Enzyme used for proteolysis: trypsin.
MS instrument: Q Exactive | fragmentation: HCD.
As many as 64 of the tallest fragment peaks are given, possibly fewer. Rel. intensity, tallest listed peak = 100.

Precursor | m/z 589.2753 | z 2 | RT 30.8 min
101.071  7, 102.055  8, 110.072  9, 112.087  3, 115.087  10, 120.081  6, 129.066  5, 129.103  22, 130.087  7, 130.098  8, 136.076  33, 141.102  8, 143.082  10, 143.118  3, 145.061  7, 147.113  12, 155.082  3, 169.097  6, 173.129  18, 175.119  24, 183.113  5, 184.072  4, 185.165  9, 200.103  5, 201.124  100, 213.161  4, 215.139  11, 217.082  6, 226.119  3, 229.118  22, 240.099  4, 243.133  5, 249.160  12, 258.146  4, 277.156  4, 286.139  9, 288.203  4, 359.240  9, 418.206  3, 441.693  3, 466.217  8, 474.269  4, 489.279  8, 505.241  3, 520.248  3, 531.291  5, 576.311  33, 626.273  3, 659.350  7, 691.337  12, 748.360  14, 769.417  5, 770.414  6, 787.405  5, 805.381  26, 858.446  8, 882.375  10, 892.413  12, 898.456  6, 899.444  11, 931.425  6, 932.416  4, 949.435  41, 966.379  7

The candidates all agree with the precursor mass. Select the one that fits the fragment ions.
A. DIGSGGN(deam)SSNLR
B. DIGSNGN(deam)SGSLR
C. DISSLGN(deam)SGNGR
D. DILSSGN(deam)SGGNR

A
Matched b and y ions by option: 11 for A, 8 for B, 3 for C and 3 for D.

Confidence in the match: 99%
Annotation: 201.124 -> a2, 949.435 -> y10, 576.311 -> y5, 805.381 -> y8, 175.119 -> y1, 229.118 -> b2, 748.360 -> y7, 691.337 -> y6, 892.413 -> y9, 286.139 -> b3, 466.217 -> y10-H2O^2, 489.279 -> y4, 145.061 -> int(GS), 931.425 -> y10-H2O, 288.203 -> y2, 258.146 -> a3, 932.416 -> y10-NH3, 112.087 -> imm(R-NH3)